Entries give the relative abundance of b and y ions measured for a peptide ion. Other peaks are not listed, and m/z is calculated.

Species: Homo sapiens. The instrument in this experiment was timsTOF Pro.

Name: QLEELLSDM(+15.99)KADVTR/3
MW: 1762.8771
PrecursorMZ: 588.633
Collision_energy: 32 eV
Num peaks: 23
242.150 6 b2
276.167 23 y2
371.193 27 b3
375.235 22 y3
418.718 37 y7^2
476.232 31 y8^2
490.262 29 y4
500.235 14 b4
519.748 94 y9^2
561.299 100 y5
576.290 68 y10^2
602.300 5 b10^2
613.319 15 b5
632.832 64 y11^2
689.394 71 y6
697.353 35 y12^2
761.875 25 y13^2
818.417 50 y14^2
836.429 32 y7
951.456 11 y8
1038.488 31 y9
1075.498 6 b9
1151.573 25 y10

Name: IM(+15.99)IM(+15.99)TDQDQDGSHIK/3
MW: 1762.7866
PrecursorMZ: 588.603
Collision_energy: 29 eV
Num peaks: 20
261.127 100 b2
328.672 74 y6^2
374.211 40 b3
397.256 55 y3
484.288 44 y4
514.244 57 y9^2
521.246 81 b4
541.309 70 y5
622.294 10 b5
656.336 68 y6
695.799 83 y12^2
737.321 79 b6
752.341 30 y13^2
784.395 9 y7
809.348 51 b14^2
825.859 79 y14^2
899.422 55 y8
980.406 34 b8
1027.480 55 y9
1243.555 34 y11

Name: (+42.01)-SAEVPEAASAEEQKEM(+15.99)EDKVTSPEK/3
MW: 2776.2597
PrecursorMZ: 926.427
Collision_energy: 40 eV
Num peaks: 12
201.087 100 b2
330.130 80 b3
429.198 62 b4
561.288 70 y5
655.293 27 b6
788.451 29 y7
884.400 10 b9
1026.475 51 y18^2
1061.994 41 y19^2
1175.042 66 y21^2
1224.576 86 y22^2
1308.599 36 y11

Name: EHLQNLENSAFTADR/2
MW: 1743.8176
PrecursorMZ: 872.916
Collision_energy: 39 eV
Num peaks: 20
267.109 71 b2
290.146 36 y2
361.183 33 y3
380.193 100 b3
462.231 17 y4
508.251 27 b4
609.299 22 y5
622.294 19 b5
680.336 18 y6
735.378 13 b6
767.368 33 y7
864.421 60 b7
881.411 29 y8
978.464 10 b8
1010.454 17 y9
1123.538 12 y10
1237.581 17 y11
1283.601 20 b11
1365.639 30 y12
1478.723 9 y13

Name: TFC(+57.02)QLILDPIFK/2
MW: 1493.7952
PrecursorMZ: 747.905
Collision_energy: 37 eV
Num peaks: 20
249.123 9 b2
294.181 29 y2
407.265 4 y3
409.154 27 b3
504.318 100 y4
537.213 27 b4
619.345 37 y5
650.297 29 b5
732.429 83 y6
763.381 9 b6
845.513 73 y7
876.465 1 b7
958.597 44 y8
991.492 5 b8
1086.656 18 y9
1088.545 2 b9
1201.629 1 b10
1246.686 10 y10
1348.697 1 b11
1393.755 1 y11

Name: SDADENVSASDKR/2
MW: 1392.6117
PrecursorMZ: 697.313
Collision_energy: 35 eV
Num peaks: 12
303.214 34 y2
389.130 59 b4
505.273 100 y4
518.173 50 b5
576.310 14 y5
632.216 32 b6
663.342 75 y6
731.284 77 b7
762.410 51 y7
976.385 40 b10
1005.496 45 y9
1120.523 38 y10

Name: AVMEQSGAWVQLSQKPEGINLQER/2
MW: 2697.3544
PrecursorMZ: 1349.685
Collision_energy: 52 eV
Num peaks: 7
646.286 49 b6
659.347 100 y5
774.345 51 b8
829.453 16 y7
1055.548 51 y9
1183.643 53 y10
1300.635 30 b12